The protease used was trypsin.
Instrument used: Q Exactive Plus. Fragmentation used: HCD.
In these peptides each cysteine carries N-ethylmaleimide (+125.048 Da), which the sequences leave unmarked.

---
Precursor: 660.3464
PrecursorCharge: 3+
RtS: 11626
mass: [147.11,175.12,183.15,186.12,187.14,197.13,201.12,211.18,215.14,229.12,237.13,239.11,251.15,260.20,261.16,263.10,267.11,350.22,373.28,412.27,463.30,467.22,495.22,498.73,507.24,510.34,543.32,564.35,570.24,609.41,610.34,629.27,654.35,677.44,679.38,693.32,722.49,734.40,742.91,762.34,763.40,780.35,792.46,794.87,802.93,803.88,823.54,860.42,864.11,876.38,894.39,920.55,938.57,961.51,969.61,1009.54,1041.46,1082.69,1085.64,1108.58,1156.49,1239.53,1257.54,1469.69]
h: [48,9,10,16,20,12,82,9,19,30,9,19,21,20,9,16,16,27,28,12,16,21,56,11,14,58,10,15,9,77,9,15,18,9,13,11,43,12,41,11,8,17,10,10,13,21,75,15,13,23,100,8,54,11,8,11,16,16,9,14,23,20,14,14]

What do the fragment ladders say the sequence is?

Precursor: m/z 660.3464; charge: 3+; neutral mass: 1978.017 Da.

y ions in order from the C-terminus, measured from water plus a proton (19.018):
y1 147.11: +128.09 = K
y2 260.20: +113.09 = L/I
y3 373.28: +113.08 = L/I
y4 510.34: +137.06 = H
y5 609.41: +99.07 = V
y6 722.49: +113.08 = L/I
y7 823.54: +101.05 = T
y8 938.57: +115.03 = D
y9 1085.64: +147.07 = F
Intact peptide (MH+) less the final y ion: 893.38 = a gap of unknown composition

In the b series, reading runs from the N-terminus and begins at a proton (1.007):
b2 229.12: +228.11 = possibly D + L/I, or E + V, or M + P (order not shown)
b4 495.22: +266.10 = possibly E + H (order not shown)
b6 693.32: +198.10 = possibly P + T (order not shown)
b7 780.35: +87.03 = S
b8 894.39: +114.04 = N
b9 1041.46: +147.07 = F
b10 1156.49: +115.03 = D
b11 1257.54: +101.05 = T
b13 1469.69: +212.15 = possibly L/I + V (order not shown)

These steps get as far as <gap 228.11><gap 266.10><gap 198.10>SNFDTLVHLLK, leaving the gaps open. Leu and Ile weigh the same, so both are written L.

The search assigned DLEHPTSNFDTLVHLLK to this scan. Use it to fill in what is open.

228.11 = DL (calculated 228.111)
266.10 = EH (calculated 266.102)
198.10 = PT (calculated 198.100)
Its calculated mass is 1978.016 Da, and the precursor gives 1978.017.

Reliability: 0.99
What each peak is: 894.39 (b8), 201.12 (a2), 609.41 (y5), 823.54 (y7), 510.34 (y4), 495.22 (b4), 938.57 (y8), 147.11 (y1), 722.49 (y6), 742.91 (y13++), 229.12 (b2), 373.28 (y3), 350.22 (internal-LVH), 1156.49 (b10), 876.38 (b8-H2O), 803.88 (b14++), 467.22 (a4), 251.15 (internal-HL), 187.14 (y3++), 1239.53 (b11-H2O), 260.20 (y2), 215.14 (internal-TL), 239.11 (internal-EH-CO), 654.35 (parent-H2O+++), 780.35 (b7), 463.30 (internal-LVHL), 1041.46 (b9), 263.10 (internal-FD), 267.11 (internal-EH), 629.27 (b11++), 860.42 (b15++), 1257.54 (b11), 1469.69 (b13), 802.93 (y14-NH3++), 412.27 (y7++), 734.40 (y13-NH3++), 197.13 (internal-TL-H2O), 762.34 (b7-H2O), 693.32 (b6), 794.87 (b14-H2O++), 543.32 (y9++), 570.24 (b10-NH3++), 1085.64 (y9), 237.13 (internal-VH), 920.55 (y8-H2O)